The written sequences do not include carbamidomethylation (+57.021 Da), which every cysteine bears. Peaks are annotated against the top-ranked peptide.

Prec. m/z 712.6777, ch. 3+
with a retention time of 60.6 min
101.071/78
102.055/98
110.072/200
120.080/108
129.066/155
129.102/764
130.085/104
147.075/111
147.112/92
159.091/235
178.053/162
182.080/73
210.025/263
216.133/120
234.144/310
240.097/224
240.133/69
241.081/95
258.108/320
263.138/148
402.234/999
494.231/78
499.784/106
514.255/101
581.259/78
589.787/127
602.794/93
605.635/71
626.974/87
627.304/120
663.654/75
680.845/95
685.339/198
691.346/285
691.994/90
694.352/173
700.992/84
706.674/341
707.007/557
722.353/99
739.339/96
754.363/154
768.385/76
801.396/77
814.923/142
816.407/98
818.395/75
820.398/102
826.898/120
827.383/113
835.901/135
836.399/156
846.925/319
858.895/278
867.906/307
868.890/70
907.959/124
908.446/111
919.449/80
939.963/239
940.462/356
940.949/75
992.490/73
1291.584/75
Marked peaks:
101.071 imm. Q
102.055 a_1
129.102 y_1-H2O
130.085 y_1-NH3
147.112 y_1
159.091 imm. W
216.133 y_2-H2O
234.144 y_2
240.097 b_2-H2O
241.081 b_2-NH3
258.108 b_2
402.234 y_4
589.787 y_10²⁺
626.974 y_16³⁺
627.304 y_16³⁺ 13C
691.346 precursor-CH4SO³⁺
706.674 precursor-H2O³⁺
707.007 precursor-NH3³⁺
754.363 y_13²⁺
814.923 y_15-CH4SO²⁺
820.398 y_7
846.925 y_15²⁺
858.895 b_14-H2O²⁺
867.906 b_14²⁺
907.959 y_16-CH4SO²⁺
939.963 y_16²⁺
940.462 b_8-H2O
Best hit: EQWGKLTDCVVM(+15.99)RDPASK
P(correct): 99%
Elemental formula: C90H146N26O30S2
Calculated mass: 2135.0140 Da
Error: -1.3 ppm
Bonds covered: 8 of 17
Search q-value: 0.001
Protein match: Heterogeneous nuclear ribonucleoproteins A2/B1 (HNRNPA2B1, P22626)
Protein positions: 42-59
Protein's organism: Homo sapiens
Order not shown by the fragments: E1-Q2, G4-K5, L6-D8, C9-V11, M12-D14, P15-A16

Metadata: Organism(s): Homo sapiens. Recorded for this sample: material: prefrontal cortex, sarkosyl-insoluble filament extract; clinical group: FTLD-TDP type C; extract: sarkosyl-insoluble, chymotrypsin digest; fraction: 4. Peptides were generated by digestion with chymotrypsin. Run on Q Exactive Plus, fragmented with HCD.